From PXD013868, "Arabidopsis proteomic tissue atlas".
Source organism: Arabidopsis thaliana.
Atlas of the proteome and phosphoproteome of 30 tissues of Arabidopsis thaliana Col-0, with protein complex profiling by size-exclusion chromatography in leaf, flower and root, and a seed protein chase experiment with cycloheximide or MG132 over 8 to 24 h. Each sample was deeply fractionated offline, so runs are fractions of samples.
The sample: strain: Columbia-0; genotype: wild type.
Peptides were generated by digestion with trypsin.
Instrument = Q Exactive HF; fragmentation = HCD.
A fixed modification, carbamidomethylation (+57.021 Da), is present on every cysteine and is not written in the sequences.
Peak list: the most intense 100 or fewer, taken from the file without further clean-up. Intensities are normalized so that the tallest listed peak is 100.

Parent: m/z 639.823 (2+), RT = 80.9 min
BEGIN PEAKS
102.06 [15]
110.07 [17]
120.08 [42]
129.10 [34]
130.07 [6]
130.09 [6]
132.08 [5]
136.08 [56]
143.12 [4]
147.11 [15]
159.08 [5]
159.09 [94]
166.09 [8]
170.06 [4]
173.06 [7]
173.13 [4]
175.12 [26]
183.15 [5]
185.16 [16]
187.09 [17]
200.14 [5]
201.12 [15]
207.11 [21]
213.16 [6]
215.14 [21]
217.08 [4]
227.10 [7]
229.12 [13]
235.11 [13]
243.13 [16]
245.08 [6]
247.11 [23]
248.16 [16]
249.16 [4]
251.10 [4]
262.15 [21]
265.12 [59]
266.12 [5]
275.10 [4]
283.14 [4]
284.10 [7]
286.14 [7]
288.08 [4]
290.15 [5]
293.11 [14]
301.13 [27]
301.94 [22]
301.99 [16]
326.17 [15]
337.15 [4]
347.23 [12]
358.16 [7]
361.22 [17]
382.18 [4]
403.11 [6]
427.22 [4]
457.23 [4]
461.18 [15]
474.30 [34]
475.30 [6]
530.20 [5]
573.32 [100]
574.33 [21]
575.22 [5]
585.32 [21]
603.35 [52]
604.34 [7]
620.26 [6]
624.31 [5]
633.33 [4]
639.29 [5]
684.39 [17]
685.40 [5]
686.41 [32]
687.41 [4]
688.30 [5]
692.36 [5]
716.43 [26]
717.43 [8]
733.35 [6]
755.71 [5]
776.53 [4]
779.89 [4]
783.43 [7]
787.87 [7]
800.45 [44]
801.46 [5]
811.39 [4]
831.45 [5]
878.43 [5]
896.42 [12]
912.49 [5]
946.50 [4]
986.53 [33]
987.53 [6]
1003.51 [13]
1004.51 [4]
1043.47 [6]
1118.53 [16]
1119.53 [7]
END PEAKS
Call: EYWNLPEVTK
Assignment confidence: very high, 99%
Modifications: none
Calculated monoisotopic mass: 1277.6292 Da
Explained intensity: 44%
Bond coverage: 7 of 9
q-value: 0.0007
Neutral mass: 1277.631 Da
Peaks accounted for:
147.11 y1 +K
248.16 y2 +T
347.23 y3 +V
573.32 y5 +PE
686.41 y6 +L
800.45 y7 +N
986.53 y8 +W
293.11 b2 +EY
129.10 y1-H2O
130.09 y1-NH3
783.43 y7-NH3
275.10 b2-H2O
461.18 b3-H2O
575.22 b4-H2O
688.30 b5-H2O
102.06 a1
265.12 a2
326.17 int PEV
427.22 int PEVT
136.08 imm(Y)
159.09 imm(W)
249.16 y2+i
266.12 a2+i
574.33 y5+i
687.41 y6+i
801.46 y7+i
987.53 y8+i